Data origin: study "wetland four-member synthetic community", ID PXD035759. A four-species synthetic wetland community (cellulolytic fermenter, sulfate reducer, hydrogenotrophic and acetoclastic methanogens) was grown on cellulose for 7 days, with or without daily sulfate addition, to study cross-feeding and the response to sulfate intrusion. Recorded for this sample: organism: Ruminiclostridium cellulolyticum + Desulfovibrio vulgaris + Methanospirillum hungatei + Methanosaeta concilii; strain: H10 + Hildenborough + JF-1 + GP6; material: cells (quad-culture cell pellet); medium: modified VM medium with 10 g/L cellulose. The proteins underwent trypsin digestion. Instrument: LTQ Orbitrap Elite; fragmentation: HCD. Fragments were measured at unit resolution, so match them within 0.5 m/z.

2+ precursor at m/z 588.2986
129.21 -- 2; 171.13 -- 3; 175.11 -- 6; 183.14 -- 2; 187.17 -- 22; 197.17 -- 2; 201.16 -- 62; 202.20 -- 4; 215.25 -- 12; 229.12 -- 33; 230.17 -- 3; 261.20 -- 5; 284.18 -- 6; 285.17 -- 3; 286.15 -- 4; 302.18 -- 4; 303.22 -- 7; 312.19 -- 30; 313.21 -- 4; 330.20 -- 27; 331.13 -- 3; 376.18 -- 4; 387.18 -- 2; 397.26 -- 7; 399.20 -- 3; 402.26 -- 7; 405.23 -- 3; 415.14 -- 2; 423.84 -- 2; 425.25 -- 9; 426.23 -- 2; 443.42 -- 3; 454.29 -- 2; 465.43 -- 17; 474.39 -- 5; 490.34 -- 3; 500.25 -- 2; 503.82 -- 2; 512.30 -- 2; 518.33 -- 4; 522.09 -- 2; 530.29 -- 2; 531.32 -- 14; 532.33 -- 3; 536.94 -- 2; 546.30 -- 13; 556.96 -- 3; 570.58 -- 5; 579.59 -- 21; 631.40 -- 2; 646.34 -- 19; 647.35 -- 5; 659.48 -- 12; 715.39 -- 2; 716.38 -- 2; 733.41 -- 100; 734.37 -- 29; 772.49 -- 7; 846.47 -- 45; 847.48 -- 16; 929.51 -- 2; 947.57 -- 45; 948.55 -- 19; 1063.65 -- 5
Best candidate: DLTLSDEVQR 99%
Molecular formula: C48H82N14O20
Calculated mass: 1174.5830 Da
Share of listed intensity explained: 78%
Cleavages seen: 8 of 9
Observed mass: 1174.583 Da
Order not shown by the fragments: D1-L2
Peak identities:
- 175.11: y1
- 303.22: y2
- 402.26: y3
- 531.32: y4
- 646.34: y5
- 733.41: y6
- 846.47: y7
- 423.84: y7++
- 947.57: y8
- 474.39: y8++
- 229.12: b2
- 330.20: b3
- 443.42: b4
- 530.29: b5
- 286.15: y2-NH3
- 715.39: y6-H2O
- 716.38: y6-NH3
- 929.51: y8-H2O
- 465.43: y8-H2O++
- 312.19: b3-H2O
- 425.25: b4-H2O
- 512.30: b5-H2O
- 201.16: a2
- 302.18: a3
- 579.59: precursor-H2O++
- 532.33: y4 iso1
- 647.35: y5 iso1
- 734.37: y6 iso1
- 847.48: y7 iso1
- 948.55: y8 iso1